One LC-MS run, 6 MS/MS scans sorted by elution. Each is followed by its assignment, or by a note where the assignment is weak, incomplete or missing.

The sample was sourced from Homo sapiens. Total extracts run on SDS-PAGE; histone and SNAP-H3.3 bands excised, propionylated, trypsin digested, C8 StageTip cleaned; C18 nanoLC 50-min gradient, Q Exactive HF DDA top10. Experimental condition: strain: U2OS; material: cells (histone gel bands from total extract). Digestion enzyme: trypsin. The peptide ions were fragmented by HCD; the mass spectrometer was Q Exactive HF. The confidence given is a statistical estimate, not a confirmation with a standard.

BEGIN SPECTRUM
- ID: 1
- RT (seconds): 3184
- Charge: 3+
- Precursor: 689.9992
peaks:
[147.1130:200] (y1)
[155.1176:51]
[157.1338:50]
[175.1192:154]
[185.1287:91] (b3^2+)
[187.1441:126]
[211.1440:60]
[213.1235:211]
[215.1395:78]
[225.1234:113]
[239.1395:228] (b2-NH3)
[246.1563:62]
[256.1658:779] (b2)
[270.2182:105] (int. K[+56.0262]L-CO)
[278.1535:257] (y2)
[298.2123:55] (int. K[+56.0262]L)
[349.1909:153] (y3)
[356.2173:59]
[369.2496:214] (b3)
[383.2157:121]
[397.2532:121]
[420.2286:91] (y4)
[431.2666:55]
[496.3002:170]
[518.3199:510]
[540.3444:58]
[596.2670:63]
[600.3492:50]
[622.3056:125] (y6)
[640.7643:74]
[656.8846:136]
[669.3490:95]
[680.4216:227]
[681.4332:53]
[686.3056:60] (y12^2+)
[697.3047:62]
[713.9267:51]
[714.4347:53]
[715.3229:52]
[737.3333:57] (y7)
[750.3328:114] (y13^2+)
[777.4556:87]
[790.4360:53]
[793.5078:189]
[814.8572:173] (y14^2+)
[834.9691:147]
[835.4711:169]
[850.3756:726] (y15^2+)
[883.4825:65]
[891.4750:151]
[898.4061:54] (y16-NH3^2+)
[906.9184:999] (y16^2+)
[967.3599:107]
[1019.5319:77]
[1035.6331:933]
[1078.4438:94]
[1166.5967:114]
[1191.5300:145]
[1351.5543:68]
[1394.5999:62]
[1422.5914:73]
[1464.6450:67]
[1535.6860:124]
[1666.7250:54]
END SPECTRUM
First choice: AK[+56.0262]LAEQAERYDDMAAAMK (highly likely)
Chemical formula: C87H142N24O30S2
Precursor mass error: -0.4 ppm
Backbone bonds with an ion: 11 of 17
Protein: 14-3-3 protein beta/alpha (YWHAB, P31946)
Location: 12-29

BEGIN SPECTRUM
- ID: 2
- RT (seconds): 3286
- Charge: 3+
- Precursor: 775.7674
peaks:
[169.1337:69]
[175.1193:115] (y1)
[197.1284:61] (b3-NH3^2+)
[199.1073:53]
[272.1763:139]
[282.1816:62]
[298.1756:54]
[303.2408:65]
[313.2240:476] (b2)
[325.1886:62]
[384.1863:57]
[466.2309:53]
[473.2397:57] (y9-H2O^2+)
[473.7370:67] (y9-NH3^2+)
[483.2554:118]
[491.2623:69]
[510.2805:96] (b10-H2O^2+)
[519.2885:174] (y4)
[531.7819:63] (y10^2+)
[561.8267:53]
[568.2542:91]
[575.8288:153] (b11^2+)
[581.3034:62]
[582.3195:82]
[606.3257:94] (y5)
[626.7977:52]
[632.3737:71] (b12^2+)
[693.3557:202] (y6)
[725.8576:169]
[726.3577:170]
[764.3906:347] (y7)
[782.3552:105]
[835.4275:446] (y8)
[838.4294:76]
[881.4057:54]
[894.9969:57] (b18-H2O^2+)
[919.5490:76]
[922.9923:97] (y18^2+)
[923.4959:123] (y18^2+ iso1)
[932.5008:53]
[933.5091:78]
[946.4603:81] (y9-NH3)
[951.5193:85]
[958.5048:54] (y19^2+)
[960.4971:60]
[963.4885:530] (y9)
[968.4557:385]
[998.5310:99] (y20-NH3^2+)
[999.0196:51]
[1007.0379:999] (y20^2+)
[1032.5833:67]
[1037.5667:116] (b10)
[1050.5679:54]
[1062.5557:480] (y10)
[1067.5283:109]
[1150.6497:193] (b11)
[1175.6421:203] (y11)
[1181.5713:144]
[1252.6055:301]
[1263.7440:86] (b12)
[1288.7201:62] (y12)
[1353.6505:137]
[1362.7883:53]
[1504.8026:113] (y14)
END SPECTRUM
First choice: K[+56.0262]KPAGPSVSELIVQAASSSKER (more likely than not); KK[+56.0262]PAGPSVSELIVQAASSSKER (less likely)
The fragments leave the site open.
Protein: Histone H1.1 (H1-1, Q02539)
Location: 36-57

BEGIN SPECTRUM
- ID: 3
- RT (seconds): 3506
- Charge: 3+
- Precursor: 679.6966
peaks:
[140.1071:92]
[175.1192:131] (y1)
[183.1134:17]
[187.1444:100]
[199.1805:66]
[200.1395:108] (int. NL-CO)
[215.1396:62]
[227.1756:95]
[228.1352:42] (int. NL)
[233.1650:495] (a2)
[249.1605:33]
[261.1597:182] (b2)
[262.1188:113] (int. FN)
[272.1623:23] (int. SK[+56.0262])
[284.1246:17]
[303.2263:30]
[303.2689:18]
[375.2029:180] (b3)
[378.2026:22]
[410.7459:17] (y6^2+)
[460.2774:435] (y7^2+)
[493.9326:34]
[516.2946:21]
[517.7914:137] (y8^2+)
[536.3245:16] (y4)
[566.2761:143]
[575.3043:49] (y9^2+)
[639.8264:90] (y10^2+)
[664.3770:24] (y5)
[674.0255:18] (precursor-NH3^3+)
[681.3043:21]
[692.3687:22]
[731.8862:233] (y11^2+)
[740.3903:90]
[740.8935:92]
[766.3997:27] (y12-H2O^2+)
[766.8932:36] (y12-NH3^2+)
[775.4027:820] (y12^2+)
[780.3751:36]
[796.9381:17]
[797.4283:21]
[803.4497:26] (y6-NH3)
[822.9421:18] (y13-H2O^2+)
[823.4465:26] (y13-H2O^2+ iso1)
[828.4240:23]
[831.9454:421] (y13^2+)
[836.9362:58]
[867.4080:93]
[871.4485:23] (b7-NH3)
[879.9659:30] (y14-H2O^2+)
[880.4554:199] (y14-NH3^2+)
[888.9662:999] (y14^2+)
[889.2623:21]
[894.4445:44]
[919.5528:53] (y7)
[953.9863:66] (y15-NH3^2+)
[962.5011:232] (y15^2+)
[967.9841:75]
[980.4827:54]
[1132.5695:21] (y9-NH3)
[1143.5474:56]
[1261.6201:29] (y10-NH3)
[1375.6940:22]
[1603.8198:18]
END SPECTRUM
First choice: LFNLSK[+56.0262]EDDVRQYVVR (highly likely)
Chemical formula: C91H145N25O28
Precursor mass error: -0.5 ppm
Backbone bonds with an ion: 13 of 15
Protein: Small ribosomal subunit protein eS6 (RPS6, P62753)
Location: 144-159

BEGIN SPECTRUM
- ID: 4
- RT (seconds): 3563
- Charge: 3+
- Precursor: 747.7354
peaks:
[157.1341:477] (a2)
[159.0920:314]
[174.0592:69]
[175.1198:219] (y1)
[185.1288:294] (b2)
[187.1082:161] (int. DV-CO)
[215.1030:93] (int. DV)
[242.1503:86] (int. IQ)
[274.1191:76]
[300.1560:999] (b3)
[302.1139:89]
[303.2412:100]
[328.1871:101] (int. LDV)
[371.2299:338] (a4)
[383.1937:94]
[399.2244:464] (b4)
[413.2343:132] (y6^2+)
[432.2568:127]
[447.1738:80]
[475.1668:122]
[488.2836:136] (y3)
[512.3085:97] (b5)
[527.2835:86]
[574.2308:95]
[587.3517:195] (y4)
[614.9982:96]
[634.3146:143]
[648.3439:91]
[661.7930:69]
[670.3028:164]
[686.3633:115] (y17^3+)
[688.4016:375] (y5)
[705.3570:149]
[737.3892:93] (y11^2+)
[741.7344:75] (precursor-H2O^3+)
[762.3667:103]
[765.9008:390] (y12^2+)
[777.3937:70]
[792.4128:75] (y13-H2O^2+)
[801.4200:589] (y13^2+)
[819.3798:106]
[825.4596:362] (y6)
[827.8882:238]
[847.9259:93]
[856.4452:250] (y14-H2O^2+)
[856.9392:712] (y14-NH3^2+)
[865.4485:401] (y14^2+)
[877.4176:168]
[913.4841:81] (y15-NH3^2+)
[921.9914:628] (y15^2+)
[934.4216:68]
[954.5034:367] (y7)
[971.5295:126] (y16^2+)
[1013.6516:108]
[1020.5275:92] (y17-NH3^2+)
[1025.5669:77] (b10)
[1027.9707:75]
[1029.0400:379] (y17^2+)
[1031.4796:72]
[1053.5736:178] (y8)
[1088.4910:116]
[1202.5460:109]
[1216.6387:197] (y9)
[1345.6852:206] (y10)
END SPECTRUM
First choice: ALDVIQAGKEYVEHTVK[+56.0262]ER (highly likely)
Chemical formula: C99H161N27O32
Precursor mass error: +1.9 ppm
Backbone bonds with an ion: 16 of 18
Protein: DnaJ homolog subfamily C member 8 (DNAJC8, O75937)
Location: 119-137

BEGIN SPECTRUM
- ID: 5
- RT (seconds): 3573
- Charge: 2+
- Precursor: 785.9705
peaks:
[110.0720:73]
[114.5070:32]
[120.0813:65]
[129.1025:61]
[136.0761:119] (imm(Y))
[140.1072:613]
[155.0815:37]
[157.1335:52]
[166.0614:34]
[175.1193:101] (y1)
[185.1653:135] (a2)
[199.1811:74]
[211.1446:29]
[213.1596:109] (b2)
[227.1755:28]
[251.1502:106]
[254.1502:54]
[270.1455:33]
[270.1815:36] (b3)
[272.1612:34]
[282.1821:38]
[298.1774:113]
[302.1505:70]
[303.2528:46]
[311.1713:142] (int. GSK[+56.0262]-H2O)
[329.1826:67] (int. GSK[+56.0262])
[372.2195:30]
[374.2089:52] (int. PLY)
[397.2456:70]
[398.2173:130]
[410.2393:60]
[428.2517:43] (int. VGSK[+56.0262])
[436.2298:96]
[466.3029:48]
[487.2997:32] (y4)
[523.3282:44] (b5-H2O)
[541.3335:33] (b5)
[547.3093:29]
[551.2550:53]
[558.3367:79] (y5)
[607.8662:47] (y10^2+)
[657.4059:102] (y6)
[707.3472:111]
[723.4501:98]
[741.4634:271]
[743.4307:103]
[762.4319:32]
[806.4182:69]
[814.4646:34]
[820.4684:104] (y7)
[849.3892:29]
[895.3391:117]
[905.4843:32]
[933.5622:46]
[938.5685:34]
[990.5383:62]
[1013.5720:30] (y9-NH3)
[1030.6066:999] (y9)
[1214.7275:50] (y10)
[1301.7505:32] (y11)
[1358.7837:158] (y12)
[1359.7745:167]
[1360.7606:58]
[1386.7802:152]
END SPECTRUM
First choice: IVGSK[+56.0262]PLYVALAQR (highly likely)
Chemical formula: C73H123N19O19
Precursor mass error: +1.4 ppm
Backbone bonds with an ion: 9 of 13
Protein: Polyadenylate-binding protein 4 (PABPC4, Q13310)
Location: 357-370

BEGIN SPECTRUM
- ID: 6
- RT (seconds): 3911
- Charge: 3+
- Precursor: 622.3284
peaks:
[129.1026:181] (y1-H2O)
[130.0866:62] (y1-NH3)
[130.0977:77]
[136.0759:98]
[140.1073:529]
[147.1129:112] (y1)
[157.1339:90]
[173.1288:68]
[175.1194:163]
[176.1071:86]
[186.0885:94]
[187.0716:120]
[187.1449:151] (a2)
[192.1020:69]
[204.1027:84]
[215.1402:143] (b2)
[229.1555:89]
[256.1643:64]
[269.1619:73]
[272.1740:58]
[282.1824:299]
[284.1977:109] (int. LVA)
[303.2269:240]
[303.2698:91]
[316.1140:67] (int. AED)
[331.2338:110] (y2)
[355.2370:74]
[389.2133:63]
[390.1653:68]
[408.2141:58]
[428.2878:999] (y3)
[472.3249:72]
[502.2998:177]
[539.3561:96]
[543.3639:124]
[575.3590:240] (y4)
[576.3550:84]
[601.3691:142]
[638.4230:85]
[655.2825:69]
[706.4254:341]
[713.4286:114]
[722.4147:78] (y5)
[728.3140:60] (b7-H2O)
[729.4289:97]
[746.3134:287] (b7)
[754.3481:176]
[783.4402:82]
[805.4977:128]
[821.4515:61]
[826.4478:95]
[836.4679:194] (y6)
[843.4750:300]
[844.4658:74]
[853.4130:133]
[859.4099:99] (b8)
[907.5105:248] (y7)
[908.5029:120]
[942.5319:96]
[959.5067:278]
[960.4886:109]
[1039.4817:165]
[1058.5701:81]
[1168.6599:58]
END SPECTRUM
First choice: ITSEAEDLVANFFPK[+56.0262]K (highly likely)
Chemical formula: C86H133N19O27
Precursor mass error: +0.8 ppm
Backbone bonds with an ion: 10 of 15
Protein: Proteasome activator complex subunit 3 (PSME3, P61289)
Location: 22-37